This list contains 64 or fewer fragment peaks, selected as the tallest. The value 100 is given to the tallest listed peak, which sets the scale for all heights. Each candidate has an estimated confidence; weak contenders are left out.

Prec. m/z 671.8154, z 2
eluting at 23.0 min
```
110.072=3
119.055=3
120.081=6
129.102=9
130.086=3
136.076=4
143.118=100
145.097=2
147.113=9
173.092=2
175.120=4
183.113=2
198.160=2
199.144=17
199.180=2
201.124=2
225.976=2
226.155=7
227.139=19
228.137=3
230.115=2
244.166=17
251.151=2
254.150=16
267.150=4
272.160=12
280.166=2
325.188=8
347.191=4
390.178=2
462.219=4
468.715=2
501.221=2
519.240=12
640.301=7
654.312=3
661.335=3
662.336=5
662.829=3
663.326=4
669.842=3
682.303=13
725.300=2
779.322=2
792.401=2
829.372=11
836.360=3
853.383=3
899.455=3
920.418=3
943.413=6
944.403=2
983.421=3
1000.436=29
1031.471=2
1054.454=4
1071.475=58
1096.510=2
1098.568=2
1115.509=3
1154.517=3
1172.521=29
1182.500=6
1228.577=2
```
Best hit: (+57.02)-LTAGNFYGDAEK
Confidence in the match: 0.75
Precursor neutral mass: 1341.616 Da
Fragment annotation:
| m/z | ion |
|---|---|
| 120.081 | Imm-F |
| 129.102 | y_1-H2O |
| 130.086 | y_1-NH3 |
| 136.076 | Imm-Y |
| 143.118 | a_1 |
| 145.097 | internal-TA-CO |
| 147.113 | y_1 |
| 173.092 | internal-TA |
| 230.115 | internal-TAG |
| 244.166 | a_2 |
| 254.150 | b_2-H2O |
| 272.160 | b_2 |
| 325.188 | b_3-H2O |
| 347.191 | y_3 |
| 390.178 | internal-AGNF |
| 462.219 | y_4 |
| 519.240 | y_5 |
| 661.335 | b_6 |
| 682.303 | y_6 |
| 829.372 | y_7 |
| 943.413 | y_8 |
| 1000.436 | y_9 |
| 1054.454 | y_10-NH3 |
| 1071.475 | y_10 |
| 1154.517 | y_11-H2O |
| 1172.521 | y_11 |

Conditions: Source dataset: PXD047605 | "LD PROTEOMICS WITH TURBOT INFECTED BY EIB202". The material is from Scophthalmus maximus. The sample: material: liver lipid droplets; time: 48 hours post-injection; treatment: PBS injection (control). The peptides come from proteins digested with trypsin. Measured on Q Exactive HF (HCD).